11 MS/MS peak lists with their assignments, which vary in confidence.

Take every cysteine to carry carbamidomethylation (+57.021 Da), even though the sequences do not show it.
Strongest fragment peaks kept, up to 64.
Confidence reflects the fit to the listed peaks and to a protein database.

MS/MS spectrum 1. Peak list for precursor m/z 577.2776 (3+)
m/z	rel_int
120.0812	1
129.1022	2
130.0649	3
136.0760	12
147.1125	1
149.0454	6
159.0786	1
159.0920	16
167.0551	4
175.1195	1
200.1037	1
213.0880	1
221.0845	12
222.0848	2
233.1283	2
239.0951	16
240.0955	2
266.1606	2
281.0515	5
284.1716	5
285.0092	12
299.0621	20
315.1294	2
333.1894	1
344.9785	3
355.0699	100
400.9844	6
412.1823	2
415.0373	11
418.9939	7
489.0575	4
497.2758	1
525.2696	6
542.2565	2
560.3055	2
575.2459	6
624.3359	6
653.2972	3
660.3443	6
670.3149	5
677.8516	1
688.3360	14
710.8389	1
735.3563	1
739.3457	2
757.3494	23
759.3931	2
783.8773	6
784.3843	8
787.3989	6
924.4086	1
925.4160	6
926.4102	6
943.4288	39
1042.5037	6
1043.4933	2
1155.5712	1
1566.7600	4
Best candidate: YPN(deam)AQLVWSQEEHK 0.95
Identified fragments: 943.4288 is y7; 757.3494 is y6; 159.0920 is W immonium; 688.3360 is b6; 136.0760 is Y immonium; 784.3843 is y13(2+)+i; 1042.5037 is y8; 624.3359 is internal-PN(deam)AQLV; 575.2459 is b5; 787.3989 is b7; 926.4102 is y7-NH3; 783.8773 is y13(2+); 525.2696 is internal-PN(deam)AQL; 925.4160 is y7-H2O; 670.3149 is y5; 284.1716 is y2; 1566.7600 is y13; 653.2972 is y5-NH3; 233.1283 is a2; 412.1823 is internal-PN(deam)AQ; 542.2565 is y4; 1043.4933 is b9-NH3; 129.1022 is y1-H2O; 315.1294 is internal-N(deam)AQ; 739.3457 is y6-H2O; 266.1606 is y2-H2O; 147.1125 is y1; 1155.5712 is y9; 735.3563 is y12(2+)

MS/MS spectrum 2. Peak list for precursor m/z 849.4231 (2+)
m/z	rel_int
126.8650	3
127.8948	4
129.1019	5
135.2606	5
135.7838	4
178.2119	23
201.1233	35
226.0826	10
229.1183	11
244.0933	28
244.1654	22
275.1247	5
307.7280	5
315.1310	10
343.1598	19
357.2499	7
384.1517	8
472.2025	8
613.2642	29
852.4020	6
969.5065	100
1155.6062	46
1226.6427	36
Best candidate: not identified

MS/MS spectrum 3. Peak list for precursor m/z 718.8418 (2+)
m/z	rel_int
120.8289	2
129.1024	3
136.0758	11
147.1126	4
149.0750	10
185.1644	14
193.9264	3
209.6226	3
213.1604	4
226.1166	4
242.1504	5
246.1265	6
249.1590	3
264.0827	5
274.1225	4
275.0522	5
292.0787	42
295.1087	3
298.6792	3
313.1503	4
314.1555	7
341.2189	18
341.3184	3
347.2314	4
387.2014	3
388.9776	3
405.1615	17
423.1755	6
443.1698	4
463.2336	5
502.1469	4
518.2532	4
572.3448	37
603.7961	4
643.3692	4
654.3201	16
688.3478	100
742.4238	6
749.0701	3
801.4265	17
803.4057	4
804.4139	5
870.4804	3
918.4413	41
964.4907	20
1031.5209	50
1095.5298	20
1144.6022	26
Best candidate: MCILDCAPQSLK via the M+1 peak 0.99
Identified fragments: 1031.5209 is y9; 292.0787 is b2; 918.4413 is y8; 572.3448 is y5; 1144.6022 is y10; 405.1615 is b3; 246.1265 is internal-CI-CO; 804.4139 is y7+i; 264.0827 is a2; 803.4057 is y7; 347.2314 is y3; 313.1503 is internal-PQS; 643.3692 is y6; 147.1126 is y1; 274.1225 is internal-CI; 518.2532 is b4; 226.1166 is internal-PQ; 129.1024 is y1-H2O

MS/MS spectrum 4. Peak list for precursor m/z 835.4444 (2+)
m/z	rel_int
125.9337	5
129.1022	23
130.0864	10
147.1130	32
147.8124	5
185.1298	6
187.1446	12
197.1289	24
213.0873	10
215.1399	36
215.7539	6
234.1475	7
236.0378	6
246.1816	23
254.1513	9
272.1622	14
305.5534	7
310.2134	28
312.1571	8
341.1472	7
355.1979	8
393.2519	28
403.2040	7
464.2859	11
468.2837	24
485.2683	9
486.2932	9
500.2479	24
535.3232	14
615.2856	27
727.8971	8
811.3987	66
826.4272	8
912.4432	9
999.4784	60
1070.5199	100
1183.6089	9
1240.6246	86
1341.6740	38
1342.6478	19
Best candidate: LTITGLASTPVDHDTK via the M+1 peak 0.99
Identified fragments: 1070.5199 is y10; 1240.6246 is y12; 811.3987 is y7; 999.4784 is y9; 1341.6740 is y13; 215.1399 is b2; 147.1130 is y1; 310.2134 is b3-H2O; 500.2479 is y4; 468.2837 is b5-H2O; 197.1289 is b2-H2O; 129.1022 is y1-H2O; 272.1622 is internal-ITG; 187.1446 is a2; 130.0864 is y1-NH3; 486.2932 is b5; 254.1513 is internal-ITG-H2O; 912.4432 is y8; 1183.6089 is y11; 826.4272 is precursor-NH3(2+); 312.1571 is internal-PVD; 185.1298 is internal-LA

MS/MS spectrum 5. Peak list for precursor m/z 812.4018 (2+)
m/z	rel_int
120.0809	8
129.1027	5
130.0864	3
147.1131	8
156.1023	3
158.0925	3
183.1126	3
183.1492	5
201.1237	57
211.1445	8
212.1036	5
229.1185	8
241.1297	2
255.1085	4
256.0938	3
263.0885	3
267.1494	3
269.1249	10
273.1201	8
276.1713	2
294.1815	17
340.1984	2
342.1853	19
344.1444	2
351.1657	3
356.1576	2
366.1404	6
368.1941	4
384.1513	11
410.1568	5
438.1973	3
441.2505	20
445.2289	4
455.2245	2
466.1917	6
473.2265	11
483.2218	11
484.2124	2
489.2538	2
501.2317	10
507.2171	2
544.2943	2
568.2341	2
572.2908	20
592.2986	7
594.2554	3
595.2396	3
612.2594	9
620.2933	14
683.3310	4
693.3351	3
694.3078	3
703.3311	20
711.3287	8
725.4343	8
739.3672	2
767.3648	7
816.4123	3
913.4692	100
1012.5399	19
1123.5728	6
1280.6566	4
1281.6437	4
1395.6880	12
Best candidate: DIDGT(-h2o)QVPIMMFFK 0.85
Identified fragments: 913.4692 is y7; 201.1237 is a2; 703.3311 is y5; 441.2505 is y3; 572.2908 is y4; 342.1853 is internal-PIM; 1012.5399 is y8; 294.1815 is y2; 620.2933 is internal-PIMMF; 1395.6880 is y12; 473.2265 is internal-PIMM; 384.1513 is internal-DGT(-h2o)Q; 269.1249 is internal-GT(-h2o)Q; 612.2594 is b6; 711.3287 is b7; 147.1131 is y1; 229.1185 is b2; 120.0809 is F immonium; 211.1445 is internal-PI; 767.3648 is internal-PIMMFF; 466.1917 is b5-H2O; 1123.5728 is y9-NH3; 410.1568 is internal-MMF; 129.1027 is y1-H2O; 183.1492 is internal-PI-CO; 212.1036 is internal-T(-h2o)Q; 368.1941 is internal-GT(-h2o)QV; 1280.6566 is y11; 263.0885 is internal-MM; 816.4123 is y6; 256.0938 is internal-DGT(-h2o); 130.0864 is y1-NH3; 694.3078 is b7-NH3; 594.2554 is b6-H2O; 595.2396 is b6-NH3; 344.1444 is b3; 276.1713 is y2-H2O

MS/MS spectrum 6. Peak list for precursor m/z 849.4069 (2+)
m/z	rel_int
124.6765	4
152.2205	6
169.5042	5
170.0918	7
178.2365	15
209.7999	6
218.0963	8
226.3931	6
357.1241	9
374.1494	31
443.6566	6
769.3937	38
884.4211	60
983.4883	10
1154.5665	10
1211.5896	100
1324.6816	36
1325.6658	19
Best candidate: NMQLGGNVN(deam)ATQFFR 0.90
Identified fragments: 1211.5896 is y11; 884.4211 is y7; 769.3937 is y6; 1324.6816 is y12; 374.1494 is b3; 983.4883 is y8; 1154.5665 is y10; 357.1241 is b3-NH3; 218.0963 is a2

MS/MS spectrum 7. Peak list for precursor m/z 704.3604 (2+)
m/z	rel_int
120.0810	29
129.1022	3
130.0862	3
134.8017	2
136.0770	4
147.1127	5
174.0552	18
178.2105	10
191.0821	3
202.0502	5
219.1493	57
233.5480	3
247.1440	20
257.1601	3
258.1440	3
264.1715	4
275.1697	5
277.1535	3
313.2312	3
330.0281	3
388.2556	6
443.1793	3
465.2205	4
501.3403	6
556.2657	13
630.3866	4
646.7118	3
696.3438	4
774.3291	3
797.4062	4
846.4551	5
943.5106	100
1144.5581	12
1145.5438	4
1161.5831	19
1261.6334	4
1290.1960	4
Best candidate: FVW(diox)PSEELLQK 0.90
Identified fragments: 943.5106 is y8; 219.1493 is a2; 120.0810 is F immonium; 247.1440 is b2; 1161.5831 is y9; 556.2657 is internal-PSEEL; 1144.5581 is y9-NH3; 388.2556 is y3; 501.3403 is y4; 846.4551 is y7; 147.1127 is y1; 275.1697 is y2; 465.2205 is b3; 630.3866 is y5; 130.0862 is y1-NH3; 443.1793 is internal-PSEE; 257.1601 is y2-H2O; 258.1440 is y2-NH3; 129.1022 is y1-H2O

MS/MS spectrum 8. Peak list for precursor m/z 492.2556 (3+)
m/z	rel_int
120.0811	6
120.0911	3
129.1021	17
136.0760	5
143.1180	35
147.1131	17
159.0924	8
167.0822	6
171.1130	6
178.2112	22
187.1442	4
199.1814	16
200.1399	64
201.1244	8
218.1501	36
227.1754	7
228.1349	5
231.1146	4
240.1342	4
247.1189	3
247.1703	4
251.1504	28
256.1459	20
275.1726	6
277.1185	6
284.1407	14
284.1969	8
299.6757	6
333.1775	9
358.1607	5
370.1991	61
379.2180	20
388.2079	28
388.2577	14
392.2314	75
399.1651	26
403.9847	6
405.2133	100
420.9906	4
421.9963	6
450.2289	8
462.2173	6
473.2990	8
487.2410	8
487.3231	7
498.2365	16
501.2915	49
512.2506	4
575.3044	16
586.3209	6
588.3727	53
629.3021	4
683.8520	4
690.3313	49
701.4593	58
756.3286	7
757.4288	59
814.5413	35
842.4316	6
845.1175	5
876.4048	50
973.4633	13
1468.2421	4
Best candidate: HLHLPWDLEDAK via the M+1 peak 0.99
Identified fragments: 200.1399 is y2-H2O; 370.1991 is b3-H2O; 876.4048 is y7; 690.3313 is y6; 501.2915 is b4; 218.1501 is y2; 251.1504 is b2; 388.2079 is b3; 399.1651 is internal-PWD; 147.1131 is y1; 129.1021 is y1-H2O; 575.3044 is y5; 973.4633 is y8; 333.1775 is y3; 159.0924 is W immonium; 487.2410 is y8(2+); 450.2289 is b7(2+); 201.1244 is y2-NH3; 473.2990 is a4; 462.2173 is y4; 299.6757 is b5(2+); 358.1607 is internal-DLE; 512.2506 is internal-LPWD

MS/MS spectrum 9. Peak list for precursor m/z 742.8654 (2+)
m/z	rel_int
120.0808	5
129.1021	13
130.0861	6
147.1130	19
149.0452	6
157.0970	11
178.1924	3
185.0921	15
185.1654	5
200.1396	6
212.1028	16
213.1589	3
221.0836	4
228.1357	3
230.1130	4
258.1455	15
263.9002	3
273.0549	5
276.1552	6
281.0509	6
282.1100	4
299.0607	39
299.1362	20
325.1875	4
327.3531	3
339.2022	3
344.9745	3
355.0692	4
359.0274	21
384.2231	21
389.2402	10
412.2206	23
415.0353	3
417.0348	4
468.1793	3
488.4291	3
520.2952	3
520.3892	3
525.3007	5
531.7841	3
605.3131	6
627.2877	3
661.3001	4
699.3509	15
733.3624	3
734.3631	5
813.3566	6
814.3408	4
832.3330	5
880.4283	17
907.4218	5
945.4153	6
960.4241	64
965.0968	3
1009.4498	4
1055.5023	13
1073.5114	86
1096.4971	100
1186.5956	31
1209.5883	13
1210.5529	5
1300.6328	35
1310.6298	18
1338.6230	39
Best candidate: SPNIIFADTDLEK + a sodium ion in place of a proton (+21.982 Da) (site open) 0.90
Identified fragments: 1096.4971 is b10; 1073.5114 is y9; 960.4241 is y8; 1338.6230 is b12; 1300.6328 is y11; 1186.5956 is y10; 412.2206 is b4; 384.2231 is a4; 299.1362 is b3; 147.1130 is y1; 1310.6298 is a12; 880.4283 is b8; 212.1028 is internal-PN; 258.1455 is y2-H2O; 185.0921 is b2; 699.3509 is y12(2+); 129.1021 is y1-H2O; 1209.5883 is b11; 1055.5023 is y9-H2O; 157.0970 is a2; 389.2402 is y3; 813.3566 is y7; 130.0861 is y1-NH3; 276.1552 is y2; 200.1396 is internal-NI-CO; 605.3131 is y5; 734.3631 is precursor-NH3(2+); 525.3007 is b5; 120.0808 is F immonium; 282.1100 is b3-NH3; 325.1875 is internal-PNI; 228.1357 is internal-NI

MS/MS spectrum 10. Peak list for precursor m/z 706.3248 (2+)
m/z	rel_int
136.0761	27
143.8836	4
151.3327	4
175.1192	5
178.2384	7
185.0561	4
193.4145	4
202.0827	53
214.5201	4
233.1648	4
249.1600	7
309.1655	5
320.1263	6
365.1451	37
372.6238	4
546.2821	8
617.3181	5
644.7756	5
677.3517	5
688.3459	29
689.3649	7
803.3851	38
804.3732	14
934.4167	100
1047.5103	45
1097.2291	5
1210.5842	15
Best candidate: SNYLMDAAHSFR 0.99
Identified fragments: 934.4167 is y8; 202.0827 is b2; 1047.5103 is y9; 803.3851 is y7; 365.1451 is b3; 688.3459 is y6; 136.0761 is Y immonium; 1210.5842 is y10; 546.2821 is y4; 617.3181 is y5; 175.1192 is y1; 185.0561 is b2-NH3

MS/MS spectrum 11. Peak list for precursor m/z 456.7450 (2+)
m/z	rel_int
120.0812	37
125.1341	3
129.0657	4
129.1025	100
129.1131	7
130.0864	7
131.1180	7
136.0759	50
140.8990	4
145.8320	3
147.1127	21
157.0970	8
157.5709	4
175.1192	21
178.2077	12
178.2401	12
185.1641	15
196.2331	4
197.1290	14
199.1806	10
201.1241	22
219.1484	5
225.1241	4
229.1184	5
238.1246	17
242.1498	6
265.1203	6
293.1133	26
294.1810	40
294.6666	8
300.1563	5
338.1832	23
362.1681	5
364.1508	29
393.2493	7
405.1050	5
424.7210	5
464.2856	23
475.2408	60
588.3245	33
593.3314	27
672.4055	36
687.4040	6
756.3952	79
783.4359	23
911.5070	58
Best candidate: GVYEAVFK 0.99
Identified fragments: 129.1025 is a2; 756.3952 is y6; 136.0759 is Y immonium; 294.1810 is y2; 120.0812 is F immonium; 364.1508 is internal-YEA; 593.3314 is y5; 293.1133 is internal-YE; 464.2856 is y4; 147.1127 is y1; 157.0970 is b2; 393.2493 is y3; 130.0864 is y1-NH3; 265.1203 is internal-YE-CO; 300.1563 is internal-EAV

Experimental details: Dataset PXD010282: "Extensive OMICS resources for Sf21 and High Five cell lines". The study covers Spodoptera frugiperda and Trichoplusia ni. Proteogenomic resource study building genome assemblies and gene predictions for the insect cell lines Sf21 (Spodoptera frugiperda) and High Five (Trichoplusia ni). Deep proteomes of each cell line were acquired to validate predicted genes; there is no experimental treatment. Peptides were produced with trypsin as the protease. Where isotope peaks gave a fragment's charge, it was converted to its singly charged m/z.